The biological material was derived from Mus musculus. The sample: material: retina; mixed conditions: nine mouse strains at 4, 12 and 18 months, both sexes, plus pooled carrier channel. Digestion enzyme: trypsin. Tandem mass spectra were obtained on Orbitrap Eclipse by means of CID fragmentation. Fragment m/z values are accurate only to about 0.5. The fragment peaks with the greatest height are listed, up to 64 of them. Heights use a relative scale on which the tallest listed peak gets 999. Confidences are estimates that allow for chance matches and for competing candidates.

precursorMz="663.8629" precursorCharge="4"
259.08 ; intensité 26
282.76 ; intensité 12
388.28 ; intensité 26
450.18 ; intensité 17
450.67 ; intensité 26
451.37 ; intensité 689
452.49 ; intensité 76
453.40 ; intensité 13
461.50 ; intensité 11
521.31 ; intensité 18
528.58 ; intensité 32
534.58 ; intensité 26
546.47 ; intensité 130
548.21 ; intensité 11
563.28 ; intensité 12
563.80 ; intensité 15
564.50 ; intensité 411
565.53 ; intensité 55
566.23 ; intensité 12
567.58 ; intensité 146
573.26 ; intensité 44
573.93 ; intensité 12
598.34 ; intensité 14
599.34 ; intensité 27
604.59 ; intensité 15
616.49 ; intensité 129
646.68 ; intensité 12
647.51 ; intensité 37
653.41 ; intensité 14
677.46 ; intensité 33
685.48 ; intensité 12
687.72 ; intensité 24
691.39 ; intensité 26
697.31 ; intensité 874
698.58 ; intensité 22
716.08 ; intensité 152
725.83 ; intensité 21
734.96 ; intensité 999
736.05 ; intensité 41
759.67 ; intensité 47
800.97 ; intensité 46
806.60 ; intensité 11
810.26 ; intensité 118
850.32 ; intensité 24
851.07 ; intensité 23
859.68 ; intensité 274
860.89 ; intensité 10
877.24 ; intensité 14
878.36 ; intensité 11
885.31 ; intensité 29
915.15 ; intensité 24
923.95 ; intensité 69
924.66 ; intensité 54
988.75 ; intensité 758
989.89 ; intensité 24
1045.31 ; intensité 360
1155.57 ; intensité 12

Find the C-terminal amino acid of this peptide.
The residue is lysine (K).

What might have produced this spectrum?
(tmtpro)-ERDEEQPELSTVEELIK(tmtpro)
ID confidence: confident, 99%

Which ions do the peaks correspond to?
451.37	y(1)
452.49	y(1) isotope
546.47	b(6)++ or y(2)-H2O
564.50	y(2)
565.53	y(2) isotope
716.08	b(9)++
759.67	b(10)++
800.97	b(11)-H2O++
810.26	b(11)++
859.68	b(12)++
915.15	b(13)-H2O++
923.95	b(13)++
988.75	b(14)++
1045.31	b(15)++

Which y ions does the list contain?
y1 and y2.

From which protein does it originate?
Phospholipid transfer protein C2CD2L (C2cd2l, Q80X80), residues 227 to 243 (not unique: other genes encoding it, 1).